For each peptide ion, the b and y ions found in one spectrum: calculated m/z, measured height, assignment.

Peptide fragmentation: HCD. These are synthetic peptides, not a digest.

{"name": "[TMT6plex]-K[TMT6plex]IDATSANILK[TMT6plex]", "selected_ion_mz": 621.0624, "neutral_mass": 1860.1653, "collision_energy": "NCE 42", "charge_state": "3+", "mzs": [294.218, 350.760, 376.276, 408.273, 443.792, 489.360, 494.316, 537.832, 573.350, 587.428, 602.444, 630.372, 686.914, 716.487, 787.524, 815.539, 874.556, 886.576, 987.624, 1046.641, 1074.656, 1145.693, 1259.736], "intensities": [120, 60, 569, 999, 140, 589, 270, 360, 220, 90, 120, 410, 30, 130, 50, 160, 70, 40, 30, 60, 40, 30, 70], "label": ["b1^2", "b2^2", "y1", "b3^2", "b4^2", "y2", "b5^2", "b6^2", "b7^2", "b1", "y3", "b8^2", "b9^2", "y4", "y5", "b3", "y6", "b4", "b5", "y8", "b6", "b7", "b8"]}

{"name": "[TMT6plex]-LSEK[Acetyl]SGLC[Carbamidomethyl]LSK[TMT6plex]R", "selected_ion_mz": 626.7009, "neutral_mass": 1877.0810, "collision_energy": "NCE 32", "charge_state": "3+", "mzs": [175.119, 266.692, 310.208, 343.254, 365.221, 366.750, 408.737, 430.286, 437.248, 446.765, 493.790, 503.307, 531.818, 559.329, 575.334, 619.409, 660.387, 724.908, 729.434, 732.493, 768.424, 816.466, 852.492, 873.488, 892.524, 986.572, 1146.603, 1149.661], "intensities": [519, 40, 40, 509, 140, 150, 60, 130, 100, 90, 110, 50, 130, 280, 170, 80, 599, 160, 180, 50, 999, 140, 460, 320, 80, 170, 70, 60], "label": ["y1", "y2^2", "y3^2", "b1", "b4^2", "y4^2", "b5^2", "b2", "b6^2", "y5^2", "b7^2", "y6^2", "y7^2", "b3", "y8^2", "y3", "y9^2", "y10^2", "b4", "y4", "y11^2", "b5", "b11^2", "b6", "y5", "b7", "b8", "y8"]}

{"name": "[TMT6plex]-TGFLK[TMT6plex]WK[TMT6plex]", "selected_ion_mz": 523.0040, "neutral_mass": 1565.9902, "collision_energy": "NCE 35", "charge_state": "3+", "mzs": [331.218, 376.276, 388.239, 460.310, 503.328, 516.852, 535.308, 562.355, 590.386, 596.368, 618.897, 648.392, 919.613, 1032.697], "intensities": [350, 689, 220, 240, 490, 270, 460, 999, 160, 230, 829, 330, 130, 50], "label": ["b1", "y1", "b2", "y3^2", "b5^2", "y4^2", "b3", "y2", "y5^2", "b6^2", "y6^2", "b4", "y3", "y4"]}

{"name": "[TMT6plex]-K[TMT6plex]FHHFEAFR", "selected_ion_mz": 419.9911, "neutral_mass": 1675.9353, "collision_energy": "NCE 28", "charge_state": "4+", "mzs": [175.119, 294.218, 335.171, 336.876, 367.752, 385.899, 393.224, 403.701, 428.913, 436.281, 452.592, 501.615, 504.811, 522.267, 669.336, 871.555], "intensities": [40, 20, 40, 150, 70, 60, 160, 300, 80, 999, 30, 10, 230, 260, 200, 10], "label": ["y1", "b1^2", "y5^2", "b4^3", "b2^2", "b5^3", "y3", "y6^2", "b6^3", "b3^2", "b7^3", "b8^3", "b4^2", "y4", "y5", "b3"]}

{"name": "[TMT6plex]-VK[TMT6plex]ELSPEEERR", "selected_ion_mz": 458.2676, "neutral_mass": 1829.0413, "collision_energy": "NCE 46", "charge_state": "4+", "mzs": [166.114, 175.119, 230.635, 295.156, 329.239, 331.220, 343.752, 359.678, 408.204, 408.273, 451.720, 460.263, 464.815, 508.262, 508.331, 589.305, 621.379, 686.497, 718.348, 815.401, 902.433, 1144.559], "intensities": [260, 999, 260, 110, 230, 70, 290, 10, 160, 929, 50, 40, 250, 40, 140, 40, 20, 10, 30, 60, 30, 10], "label": ["y2^2", "y1", "y3^2", "y4^2", "b1", "y2", "b2^2", "y5^2", "y6^2", "b3^2", "y7^2", "y3", "b4^2", "y8^2", "b5^2", "y4", "b7^2", "b2", "y5", "y6", "y7", "y9"]}